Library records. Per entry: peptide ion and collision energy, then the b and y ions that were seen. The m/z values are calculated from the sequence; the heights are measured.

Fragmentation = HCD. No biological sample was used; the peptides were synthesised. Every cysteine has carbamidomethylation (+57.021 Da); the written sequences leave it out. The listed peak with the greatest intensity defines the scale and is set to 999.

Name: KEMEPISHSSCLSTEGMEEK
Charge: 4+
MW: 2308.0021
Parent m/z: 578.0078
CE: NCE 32
# Mass	I(rel)	ion
147.113	480	y1
258.145	274	b2
276.155	245	y2
405.198	86	y3
476.731	79	b8++
518.228	238	b4
520.247	100	b9++
536.238	97	y4
563.763	213	b10++
572.924	101	b15+++
593.260	810	y5
635.768	105	y11++
643.779	999	b11++
700.321	481	b12++
722.303	551	y6
743.837	89	b13++
815.397	81	b7
823.350	582	y7
910.382	345	y8
952.456	76	b8
$$$$

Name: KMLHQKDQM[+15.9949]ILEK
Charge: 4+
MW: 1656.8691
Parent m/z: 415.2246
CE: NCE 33
# Mass	I(rel)	ion
147.113	999	y1
251.665	22	y4++
255.646	146	b4++
256.151	43	b6+++
260.143	37	b2
276.155	635	y2
294.494	24	b7+++
319.676	37	b5++
325.183	19	y5++
373.227	95	b3
383.723	12	b6++
389.239	885	y3
423.886	31	b10+++
429.224	138	y10+++
441.237	113	b7++
446.726	20	y7++
461.581	16	b11+++
466.919	45	y11+++
502.324	323	y4
505.266	85	b8++
510.286	134	b4
510.599	58	y12+++
510.773	47	y8++
574.803	31	y9++
578.784	108	b9++
635.326	50	b10++
638.344	74	b5
643.332	78	y10++
649.359	47	y5
691.868	10	b11++
699.874	17	y11++
766.439	9	b6
777.417	16	y6
892.444	30	y7
1020.539	17	y8
$$$$

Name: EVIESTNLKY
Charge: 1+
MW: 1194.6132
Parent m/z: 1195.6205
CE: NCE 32
# Mass	I(rel)	ion
229.118	999	b2
310.176	839	y2
342.202	735	b3
423.260	263	y3
471.245	908	b4
537.303	594	y4
558.277	451	b5
638.351	565	y5
659.325	166	b6
725.383	748	y6
773.368	599	b7
854.425	483	y7
886.452	878	b8
967.509	251	y8
1014.547	56	b9
$$$$

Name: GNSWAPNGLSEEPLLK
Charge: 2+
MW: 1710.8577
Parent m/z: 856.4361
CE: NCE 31
# Mass	I(rel)	ion
147.113	35	y1
172.072	42	b2
259.104	101	b3
260.197	42	y2
373.281	6	y3
445.183	9	b4
470.334	291	y4
516.220	48	b5
598.830	190	y11++
634.348	64	y12++
727.316	92	b7
728.419	33	y6
815.451	186	y7
928.535	33	y8
985.556	113	y9
1099.599	76	y10
1196.652	999	y11
1267.689	192	y12
1453.769	20	y13
$$$$

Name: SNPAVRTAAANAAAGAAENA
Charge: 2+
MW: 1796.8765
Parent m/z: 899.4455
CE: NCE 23
# Mass	I(rel)	ion
202.082	78	b2
204.098	399	y2
299.135	30	b3
333.140	343	y3
370.172	137	b4
404.178	583	y4
469.241	103	b5
470.254	31	b10++
475.215	154	y5
532.236	615	y6
562.794	121	b12++
598.313	271	b13++
603.273	644	y7
625.342	223	b6
633.831	267	b14++
662.342	639	b15++
674.310	333	y8
697.860	999	b16++
726.389	96	b7
733.379	674	b17++
745.348	172	y9
797.426	364	b8
797.900	724	b18++
798.908	736	y18++
854.922	391	b19++
855.930	179	y19++
859.390	207	y10
868.464	428	b9
930.428	165	y11
939.501	390	b10
1001.465	103	y12
1053.544	255	b11
1072.502	25	y13
1124.581	326	b12
1173.549	26	y14
1195.618	630	b13
1266.655	702	b14
1323.676	159	b15
1329.651	93	y15
1394.714	419	b16
1428.719	31	y16
1465.751	234	b17
1499.756	12	y17
1594.793	79	b18
1596.809	12	y18
$$$$

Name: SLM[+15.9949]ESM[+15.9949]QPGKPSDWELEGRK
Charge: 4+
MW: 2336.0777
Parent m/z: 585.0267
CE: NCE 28
# Mass	I(rel)	ion
147.113	62	y1
201.123	302	b2
301.685	78	y5++
348.159	49	b3
360.235	50	y3
459.246	106	y7++
489.278	83	y4
591.958	33	y15+++
602.362	143	y5
608.801	185	y10++
620.969	245	y16+++
663.983	286	y17+++
712.994	999	y18+++
731.405	66	y6
749.886	298	y13++
839.327	38	b7
930.949	76	y16++
$$$$

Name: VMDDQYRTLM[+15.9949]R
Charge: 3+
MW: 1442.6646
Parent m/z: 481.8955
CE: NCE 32
# Mass	I(rel)	ion
175.119	153	y1
231.116	68	b2
322.154	11	y2
346.143	8	b3
346.697	11	y5++
428.229	18	y6++
435.238	13	y3
492.258	252	y7++
536.286	44	y4
549.772	278	y8++
561.766	8	b9++
607.285	999	y9++
672.805	933	y10++
$$$$

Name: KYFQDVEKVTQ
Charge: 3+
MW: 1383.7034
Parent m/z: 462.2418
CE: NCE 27
# Mass	I(rel)	ion
147.076	828	y1
248.124	129	y2
284.150	63	b4++
292.166	97	b2
341.663	116	b5++
439.234	209	b3
475.287	215	y4
567.293	105	b4
569.301	160	b9++
604.330	865	y5
619.824	166	b10++
682.320	999	b5
703.398	118	y6
781.388	38	b6
818.425	122	y7
910.430	74	b7
$$$$

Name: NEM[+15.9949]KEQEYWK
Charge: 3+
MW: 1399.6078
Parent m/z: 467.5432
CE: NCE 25
# Mass	I(rel)	ion
147.113	206	y1
244.093	158	b2
248.631	19	y3++
313.153	8	y4++
324.637	17	b5++
333.192	254	y2
377.182	18	y5++
388.666	6	b6++
391.128	24	b3
441.703	9	y6++
453.187	20	b7++
496.255	347	y3
505.751	246	y7++
519.223	12	b4
534.719	12	b8++
579.268	999	y8++
625.298	273	y4
643.790	293	y9++
648.266	37	b5
753.357	132	y5
776.324	7	b6
882.399	163	y6
905.367	17	b7
1010.494	25	y7
1068.430	15	b8
$$$$